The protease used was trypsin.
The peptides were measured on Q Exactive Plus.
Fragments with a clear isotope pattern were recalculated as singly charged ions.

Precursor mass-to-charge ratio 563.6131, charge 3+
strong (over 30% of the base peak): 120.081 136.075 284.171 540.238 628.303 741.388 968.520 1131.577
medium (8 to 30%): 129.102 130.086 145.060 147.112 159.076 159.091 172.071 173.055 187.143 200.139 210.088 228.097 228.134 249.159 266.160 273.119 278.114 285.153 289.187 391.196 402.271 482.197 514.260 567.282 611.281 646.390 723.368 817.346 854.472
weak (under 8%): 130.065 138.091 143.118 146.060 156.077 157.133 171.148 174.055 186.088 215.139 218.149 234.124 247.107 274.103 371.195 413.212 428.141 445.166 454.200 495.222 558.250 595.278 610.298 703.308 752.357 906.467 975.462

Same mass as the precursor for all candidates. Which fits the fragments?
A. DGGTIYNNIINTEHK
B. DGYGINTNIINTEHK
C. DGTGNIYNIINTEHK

C = DGTGNIYNIINTEHK.

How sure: firm
Assigned peaks:
y1-H2O: 129.102
y1-NH3: 130.086
imm(Y): 136.075
a2: 145.060
y1: 147.112
int(GT): 159.076
int(GN): 172.071
b2: 173.055
int(NI-CO): 200.139
int(NI): 228.134
y2-H2O: 266.160
int(TGN): 273.119
b3: 274.103
int(YN): 278.114
y2: 284.171
int(GNI): 285.153
y6++: 371.195
int(NIY): 391.196
y3: 413.212
b5-NH3: 428.141
b5: 445.166
int(NTEH): 482.197
y4: 514.260
b6-H2O: 540.238
b6: 558.250
y5-H2O: 610.298
y5-NH3: 611.281
y5: 628.303
b7-H2O: 703.308
y6: 741.388
b8-H2O: 817.346
y7: 854.472
y8: 968.520
y9: 1131.577